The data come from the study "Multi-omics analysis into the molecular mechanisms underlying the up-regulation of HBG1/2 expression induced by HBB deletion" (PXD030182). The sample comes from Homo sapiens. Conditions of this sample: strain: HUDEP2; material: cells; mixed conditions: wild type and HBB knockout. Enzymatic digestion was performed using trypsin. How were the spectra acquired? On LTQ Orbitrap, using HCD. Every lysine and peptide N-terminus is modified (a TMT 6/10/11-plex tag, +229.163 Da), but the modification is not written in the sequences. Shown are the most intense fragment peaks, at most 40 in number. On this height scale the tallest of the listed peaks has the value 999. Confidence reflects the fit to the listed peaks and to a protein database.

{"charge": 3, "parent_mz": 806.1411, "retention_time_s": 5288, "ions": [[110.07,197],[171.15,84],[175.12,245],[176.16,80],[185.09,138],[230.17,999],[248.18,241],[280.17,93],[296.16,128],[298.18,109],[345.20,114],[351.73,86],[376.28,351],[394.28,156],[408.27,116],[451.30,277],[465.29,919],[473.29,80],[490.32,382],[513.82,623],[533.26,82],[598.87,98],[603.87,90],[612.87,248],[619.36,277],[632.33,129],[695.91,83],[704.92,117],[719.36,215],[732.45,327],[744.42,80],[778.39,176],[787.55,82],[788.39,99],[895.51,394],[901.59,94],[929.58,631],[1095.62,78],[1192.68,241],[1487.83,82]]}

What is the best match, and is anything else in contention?
DKLNPPTPSIYLENK - firm, 99%

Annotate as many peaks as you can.
ion	m/z
y1	376.28
y2	490.32
y3	619.36
y4	732.45
y5	895.51
y7	1095.62
y8	1192.68
y11	1487.83
y11^2	744.42
b1	345.20
b2^2	351.73
b3^2	408.27
b4	929.58
b4^2	465.29
b5^2	513.82
b7^2	612.87
b9^2	704.92
y2-17	473.29
b7-18^2	603.87
b9-18^2	695.91
a3	787.55
a4	901.59
int PS	185.09
int PSI-18	280.17
int PPT	296.16
int PSI	298.18
whole tag	230.17